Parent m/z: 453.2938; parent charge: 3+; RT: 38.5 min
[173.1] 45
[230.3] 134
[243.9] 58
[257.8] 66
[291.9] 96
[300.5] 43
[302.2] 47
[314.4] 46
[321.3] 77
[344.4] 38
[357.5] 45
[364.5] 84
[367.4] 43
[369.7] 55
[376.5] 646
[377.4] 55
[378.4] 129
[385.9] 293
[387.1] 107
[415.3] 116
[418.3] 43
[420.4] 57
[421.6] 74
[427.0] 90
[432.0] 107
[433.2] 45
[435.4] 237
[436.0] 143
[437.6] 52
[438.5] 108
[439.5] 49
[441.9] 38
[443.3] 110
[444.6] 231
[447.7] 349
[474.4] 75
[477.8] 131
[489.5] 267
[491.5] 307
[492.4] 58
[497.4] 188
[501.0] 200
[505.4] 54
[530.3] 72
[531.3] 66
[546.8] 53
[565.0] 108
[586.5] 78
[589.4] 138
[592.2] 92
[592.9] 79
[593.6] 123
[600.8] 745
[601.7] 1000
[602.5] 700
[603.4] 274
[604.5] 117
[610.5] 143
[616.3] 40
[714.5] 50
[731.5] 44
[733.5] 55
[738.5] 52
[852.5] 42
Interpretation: [TMT6plex]-RQIQNIK[TMT6plex] (confidence 0.99)
PTMs: a TMT 6/10/11-plex tag on the N-terminus and a TMT 6/10/11-plex tag on K7
Chemical formula: C54[13C]8H110N16[15N]2O15
Monoisotopic mass: 1356.8607 Da
Precursor mass error: -0.8 ppm
Cleavages seen: 4 of 6
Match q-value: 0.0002
Protein: REST corepressor 1 (RCOR1, Q9UKL0)
Residues: 350-356
Taxon: Homo sapiens
Measured neutral mass: 1356.860 Da
Order taken from the database: R1-I3
Ion assignments: 376.5 -> y1 | 377.4 -> y1 13C | 378.4 -> b4²⁺ | 435.4 -> b5²⁺ | 447.7 -> p-H2O³⁺ | 489.5 -> y2 | 497.4 -> b2-NH3 | 610.5 -> b3-NH3 | 731.5 -> y4

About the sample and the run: Organism(s): Homo sapiens. The digest was prepared with trypsin. Note that the data were acquired on Orbitrap Fusion Lumos with CID fragmentation. The fragment scans are low resolution (about ±0.5 m/z).